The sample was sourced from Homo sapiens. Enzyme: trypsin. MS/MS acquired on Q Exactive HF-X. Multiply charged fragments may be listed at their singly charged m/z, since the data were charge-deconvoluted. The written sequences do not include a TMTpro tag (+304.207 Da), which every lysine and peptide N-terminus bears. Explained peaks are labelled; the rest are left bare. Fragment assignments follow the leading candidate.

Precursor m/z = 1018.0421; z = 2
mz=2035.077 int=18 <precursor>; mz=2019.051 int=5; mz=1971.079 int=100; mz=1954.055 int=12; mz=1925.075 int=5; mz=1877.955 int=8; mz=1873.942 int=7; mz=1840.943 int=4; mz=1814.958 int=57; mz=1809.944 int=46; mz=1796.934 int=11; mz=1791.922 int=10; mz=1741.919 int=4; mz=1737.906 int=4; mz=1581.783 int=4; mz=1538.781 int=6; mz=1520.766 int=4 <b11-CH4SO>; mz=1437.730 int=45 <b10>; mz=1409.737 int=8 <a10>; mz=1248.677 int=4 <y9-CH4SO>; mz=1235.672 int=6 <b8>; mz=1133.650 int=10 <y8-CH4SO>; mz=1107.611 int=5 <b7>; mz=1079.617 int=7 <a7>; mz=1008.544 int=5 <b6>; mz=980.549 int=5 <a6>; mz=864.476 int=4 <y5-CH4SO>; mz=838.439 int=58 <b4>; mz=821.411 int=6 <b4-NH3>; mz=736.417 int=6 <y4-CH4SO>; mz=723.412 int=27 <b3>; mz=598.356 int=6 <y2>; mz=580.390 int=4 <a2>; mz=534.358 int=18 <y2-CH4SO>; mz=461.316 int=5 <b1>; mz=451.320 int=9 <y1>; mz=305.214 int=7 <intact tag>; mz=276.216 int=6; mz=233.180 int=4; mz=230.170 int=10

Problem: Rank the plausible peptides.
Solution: RFDDAVVQSDM[+15.9949]K (almost certain)

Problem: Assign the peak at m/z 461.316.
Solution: For m/z 461.316, the assignment is b1: the first residue (R), charge 1+.